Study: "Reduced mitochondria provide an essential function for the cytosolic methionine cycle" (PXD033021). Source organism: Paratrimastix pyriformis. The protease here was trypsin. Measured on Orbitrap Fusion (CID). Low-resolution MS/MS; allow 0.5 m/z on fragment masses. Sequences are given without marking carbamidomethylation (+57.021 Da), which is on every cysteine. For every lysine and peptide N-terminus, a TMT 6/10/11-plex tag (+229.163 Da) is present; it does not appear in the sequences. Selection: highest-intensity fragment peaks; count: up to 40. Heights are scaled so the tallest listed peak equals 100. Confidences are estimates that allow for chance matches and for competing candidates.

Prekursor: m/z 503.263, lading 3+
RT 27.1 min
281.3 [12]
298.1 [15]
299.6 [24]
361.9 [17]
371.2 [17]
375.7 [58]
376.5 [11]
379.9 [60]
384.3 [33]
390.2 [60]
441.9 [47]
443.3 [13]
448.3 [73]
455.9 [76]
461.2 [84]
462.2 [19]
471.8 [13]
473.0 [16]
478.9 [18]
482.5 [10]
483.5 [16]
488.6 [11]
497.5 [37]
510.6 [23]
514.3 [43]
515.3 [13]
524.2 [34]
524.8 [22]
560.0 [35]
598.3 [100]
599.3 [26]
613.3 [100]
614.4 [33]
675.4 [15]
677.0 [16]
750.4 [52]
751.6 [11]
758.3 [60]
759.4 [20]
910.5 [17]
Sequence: NVAVHCHAGTGR - confident
Modifications: only the fixed ones; Theoretical neutral mass: 1506.7677 Da; Share of listed intensity explained: 74%; Cleavages seen: 7 of 11; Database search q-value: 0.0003; Protein's organism: Paratrimastix pyriformis; Stretches of unproven order: N1-V2, G9-R12
Peak labels:
y6^2: 299.6
b5^2: 375.7
y7^2: 379.9
y4: 390.2
b2: 443.3
y8^2: 448.3
b6^2: 455.9
y5: 461.2
y5 iso1: 462.2
b3: 514.3
b3 iso1: 515.3
b7^2: 524.2
b8^2: 560.0
y6: 598.3
y6 iso1: 599.3
b4: 613.3
b4 iso1: 614.4
b5: 750.4
b5 iso1: 751.6
y7: 758.3
y7 iso1: 759.4
b6: 910.5